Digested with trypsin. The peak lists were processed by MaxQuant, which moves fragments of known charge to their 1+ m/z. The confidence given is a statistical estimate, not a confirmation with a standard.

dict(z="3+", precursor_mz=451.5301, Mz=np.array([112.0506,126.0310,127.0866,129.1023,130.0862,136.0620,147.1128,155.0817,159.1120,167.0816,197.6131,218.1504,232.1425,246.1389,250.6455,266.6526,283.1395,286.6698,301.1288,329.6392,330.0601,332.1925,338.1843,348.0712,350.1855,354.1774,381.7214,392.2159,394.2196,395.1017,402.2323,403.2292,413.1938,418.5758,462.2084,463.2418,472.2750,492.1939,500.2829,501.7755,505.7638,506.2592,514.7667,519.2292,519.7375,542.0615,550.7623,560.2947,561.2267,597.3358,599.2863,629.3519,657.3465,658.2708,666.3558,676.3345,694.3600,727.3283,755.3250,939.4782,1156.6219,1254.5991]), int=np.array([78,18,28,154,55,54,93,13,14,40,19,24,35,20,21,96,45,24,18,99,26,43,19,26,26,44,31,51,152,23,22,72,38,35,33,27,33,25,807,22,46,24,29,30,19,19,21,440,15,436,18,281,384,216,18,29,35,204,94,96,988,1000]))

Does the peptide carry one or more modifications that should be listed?
Yes, as follows: phosphorylation on T4 and phosphorylation on S6.

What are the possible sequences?
GPRT[+79.9663]PS[+79.9663]PPANAK (confident)

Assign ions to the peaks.
147.1128 → y1
218.1504 → y2
332.1925 → y3
403.2292 → y4
500.2829 → y5
250.6455 → y5^2
597.3358 → y6
155.0817 → b2
492.1939 → b4
129.1023 → y1-H2O
130.0862 → y1-NH3
666.3558 → y7-H3PO4
550.7623 → y10-H3PO4^2
394.2196 → b4-H3PO4
197.6131 → b4-H3PO4^2
246.1389 → b5-H3PO4^2
658.2708 → b6-H3PO4
329.6392 → b6-H3PO4^2
755.3250 → b7-H3PO4
462.2084 → b9-H3PO4^2
519.2292 → b10-H3PO4^2
127.0866 → a2
283.1395 → internal PAN
354.1774 → internal PANA

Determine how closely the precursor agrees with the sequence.
With a calculated m/z of 451.5302, the error comes to -0.2 ppm.

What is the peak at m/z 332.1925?
m/z 332.1925 represents y3, namely the last 3 residues (NAK), charge 1+.

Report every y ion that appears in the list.
y1, y2, y3, y4, y5 and y6.